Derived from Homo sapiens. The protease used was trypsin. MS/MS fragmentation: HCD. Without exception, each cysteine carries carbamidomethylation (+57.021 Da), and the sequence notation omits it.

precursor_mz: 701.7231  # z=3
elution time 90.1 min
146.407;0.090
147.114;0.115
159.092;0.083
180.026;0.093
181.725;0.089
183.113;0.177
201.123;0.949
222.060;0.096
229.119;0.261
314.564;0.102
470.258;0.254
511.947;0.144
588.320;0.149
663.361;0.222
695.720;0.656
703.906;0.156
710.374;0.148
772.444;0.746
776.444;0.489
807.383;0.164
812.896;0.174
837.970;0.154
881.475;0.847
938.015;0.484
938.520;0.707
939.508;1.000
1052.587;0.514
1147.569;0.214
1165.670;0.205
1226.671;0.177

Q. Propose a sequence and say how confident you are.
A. EVLSMHQILLYLLRCSK
Confidence in the match: firm

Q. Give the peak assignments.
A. 147.114 (y1+), 201.123 (a2+), 229.119 (b2+), 470.258 (y7++), 663.361 (y5+), 695.720 (precursor-H2O+++), 703.906 (y11++), 772.444 (y12++), 776.444 (y6+), 807.383 (b7-H2O+), 837.970 (y13++), 881.475 (y14++), 938.015 (y15++), 938.520 (y15++ isotope), 939.508 (y7+), 1052.587 (y8+), 1165.670 (y9+)